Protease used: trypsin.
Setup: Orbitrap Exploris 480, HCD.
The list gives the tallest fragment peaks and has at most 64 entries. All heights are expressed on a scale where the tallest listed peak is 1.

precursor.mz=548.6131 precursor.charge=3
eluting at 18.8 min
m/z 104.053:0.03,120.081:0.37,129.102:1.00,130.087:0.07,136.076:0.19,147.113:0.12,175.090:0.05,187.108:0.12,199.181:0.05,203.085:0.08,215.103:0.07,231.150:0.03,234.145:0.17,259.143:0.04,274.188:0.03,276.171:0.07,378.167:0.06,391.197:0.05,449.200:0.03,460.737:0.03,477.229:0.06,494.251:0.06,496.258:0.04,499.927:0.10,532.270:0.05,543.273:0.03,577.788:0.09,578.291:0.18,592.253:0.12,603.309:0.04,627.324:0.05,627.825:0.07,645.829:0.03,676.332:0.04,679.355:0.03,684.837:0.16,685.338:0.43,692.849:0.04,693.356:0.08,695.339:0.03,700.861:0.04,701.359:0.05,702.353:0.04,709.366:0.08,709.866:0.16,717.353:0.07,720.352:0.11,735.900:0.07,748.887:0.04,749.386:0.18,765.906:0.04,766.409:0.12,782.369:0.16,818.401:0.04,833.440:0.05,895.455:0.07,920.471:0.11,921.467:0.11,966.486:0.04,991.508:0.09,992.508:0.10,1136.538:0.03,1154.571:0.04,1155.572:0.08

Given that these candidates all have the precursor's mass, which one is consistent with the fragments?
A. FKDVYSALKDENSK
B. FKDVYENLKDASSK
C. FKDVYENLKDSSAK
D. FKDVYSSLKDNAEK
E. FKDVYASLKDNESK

E; FKDVYASLKDNESK.

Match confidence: confident, 99%
Fragment assignments: y1-H2O+ at 129.102 | imm(F) at 120.081 | imm(Y) at 136.076 | y2+ at 234.145 | y12++ at 684.837 | y1+ at 147.113 | y5+ at 592.253 | y8+ M+1 at 921.467 | y8+ at 920.471 | y6+ at 720.352 | y9+ M+1 at 992.508 | y9+ at 991.508 | y10++ at 577.788 | y1-NH3+ at 130.087 | b2+ at 276.171 | y11++ M+1 at 627.825 | internal DVY at 378.167 | y4+ at 477.229 | b3+ at 391.197 | y11++ at 627.324 | y7+ at 833.440 | y13++ at 748.887 | y10+ at 1154.571 | b2-NH3+ at 259.143 | y9++ at 496.258 | y8++ at 460.737 | internal DVYA at 449.200